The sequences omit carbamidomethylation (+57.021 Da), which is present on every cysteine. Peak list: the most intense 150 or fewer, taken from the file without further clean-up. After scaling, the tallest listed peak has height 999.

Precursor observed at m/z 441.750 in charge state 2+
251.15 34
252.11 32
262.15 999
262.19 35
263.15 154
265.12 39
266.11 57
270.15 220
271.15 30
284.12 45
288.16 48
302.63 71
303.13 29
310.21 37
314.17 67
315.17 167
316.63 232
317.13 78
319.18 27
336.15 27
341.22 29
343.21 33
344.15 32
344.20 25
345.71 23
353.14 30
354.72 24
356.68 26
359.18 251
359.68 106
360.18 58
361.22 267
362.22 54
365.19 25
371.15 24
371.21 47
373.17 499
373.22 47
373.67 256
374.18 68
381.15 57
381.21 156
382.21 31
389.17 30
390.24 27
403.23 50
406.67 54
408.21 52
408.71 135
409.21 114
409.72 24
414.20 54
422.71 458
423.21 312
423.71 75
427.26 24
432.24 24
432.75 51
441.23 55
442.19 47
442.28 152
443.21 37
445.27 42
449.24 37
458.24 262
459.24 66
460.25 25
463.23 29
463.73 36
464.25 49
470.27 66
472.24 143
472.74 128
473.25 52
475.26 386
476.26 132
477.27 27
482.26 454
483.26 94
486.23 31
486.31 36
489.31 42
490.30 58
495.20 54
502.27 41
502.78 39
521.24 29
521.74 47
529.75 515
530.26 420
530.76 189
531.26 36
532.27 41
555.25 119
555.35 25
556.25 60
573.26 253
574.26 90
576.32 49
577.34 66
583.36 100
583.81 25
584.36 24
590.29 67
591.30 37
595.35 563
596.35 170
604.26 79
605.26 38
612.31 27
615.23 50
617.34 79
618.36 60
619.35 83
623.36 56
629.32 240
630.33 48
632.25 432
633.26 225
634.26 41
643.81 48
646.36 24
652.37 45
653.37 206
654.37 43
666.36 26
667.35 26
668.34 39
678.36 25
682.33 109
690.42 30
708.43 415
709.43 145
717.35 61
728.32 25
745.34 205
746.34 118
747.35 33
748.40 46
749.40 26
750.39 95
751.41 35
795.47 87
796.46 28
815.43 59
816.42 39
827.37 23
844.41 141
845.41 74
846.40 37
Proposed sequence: SSLLTYAK
ID confidence: confident
Other candidates: none
Mods: none
Chemical formula: C40H67N9O13
Calculated monoisotopic mass: 881.4858 Da
Matched intensity: 17%
Bond coverage: 5 of 7
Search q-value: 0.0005
Organism: Myxococcus xanthus
Measured neutral mass: 881.485 Da
Order taken from the database: Y6-K8
Annotated peaks:
270.15  b3-H2O
271.15  b3-H2O M+1
288.16  b3
345.71  y6-H2O++
354.72  y6++
381.21  y3
432.75  prec-H2O++
464.25  y4-H2O
482.26  y4
483.26  y4 M+1
577.34  y5-H2O
595.35  y5
596.35  y5 M+1
690.42  y6-H2O
708.43  y6
709.43  y6 M+1
795.47  y7
796.46  y7 M+1
Probable co-eluting peptide: DQHNHIVVDLDNVSR (4+), giving y2 262.15, y3 361.22, b3 381.15, y4 475.26, b4 495.20, y5 590.29, b5 632.25, b6 745.34, b7 844.41

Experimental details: Sample source (organism): Myxococcus xanthus DK 1622. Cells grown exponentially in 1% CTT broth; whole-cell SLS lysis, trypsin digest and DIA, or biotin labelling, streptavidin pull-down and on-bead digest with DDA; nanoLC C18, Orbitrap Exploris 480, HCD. The sample: strain: DK1622 background; material: cells. The digestion used trypsin. Fragmentation by HCD; spectra measured on Orbitrap Exploris 480.